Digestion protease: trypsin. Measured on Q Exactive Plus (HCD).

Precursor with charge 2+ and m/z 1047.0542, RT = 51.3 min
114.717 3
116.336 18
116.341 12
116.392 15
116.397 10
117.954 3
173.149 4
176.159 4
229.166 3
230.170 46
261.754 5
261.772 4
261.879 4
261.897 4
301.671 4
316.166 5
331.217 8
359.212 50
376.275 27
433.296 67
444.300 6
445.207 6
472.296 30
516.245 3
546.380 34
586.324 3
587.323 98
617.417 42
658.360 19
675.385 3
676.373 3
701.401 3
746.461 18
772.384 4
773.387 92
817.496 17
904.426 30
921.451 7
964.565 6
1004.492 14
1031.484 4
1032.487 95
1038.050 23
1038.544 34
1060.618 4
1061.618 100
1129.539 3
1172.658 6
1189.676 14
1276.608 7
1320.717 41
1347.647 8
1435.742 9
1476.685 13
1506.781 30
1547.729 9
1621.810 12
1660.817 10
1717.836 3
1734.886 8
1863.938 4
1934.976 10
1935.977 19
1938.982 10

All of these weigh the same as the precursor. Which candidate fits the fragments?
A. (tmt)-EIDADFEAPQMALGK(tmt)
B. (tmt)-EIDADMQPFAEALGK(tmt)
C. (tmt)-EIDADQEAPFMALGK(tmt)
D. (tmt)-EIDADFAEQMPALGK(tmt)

B ((tmt)-EIDADMQPFAEALGK(tmt)). How many b and y ions does each candidate match? 18 for A, 28 for B, 18 for C and 18 for D.

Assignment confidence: 0.99
Labelled peaks: 376.28 -> y1, 433.30 -> y2, 546.38 -> y3, 617.42 -> y4, 746.46 -> y5, 817.50 -> y6, 964.57 -> y7, 1061.62 -> y8, 1189.68 -> y9, 1320.72 -> y10, 1435.74 -> y11, 1506.78 -> y12, 1621.81 -> y13, 1734.89 -> y14, 359.21 -> b1, 472.30 -> b2, 587.32 -> b3, 658.36 -> b4, 773.39 -> b5, 904.43 -> b6, 1032.49 -> b7, 1129.54 -> b8, 1276.61 -> b9, 1347.65 -> b10, 1476.69 -> b11, 1547.73 -> b12, 1660.82 -> b13, 1717.84 -> b14, 1172.66 -> y9-NH3, 331.22 -> a1, 444.30 -> a2, 1004.49 -> a7, 1038.05 -> p-H2O²⁺, 1038.54 -> p-NH3²⁺, 316.17 -> int(PFA), 445.21 -> int(PFAE), 516.25 -> int(PFAEA), 230.17 -> whole tag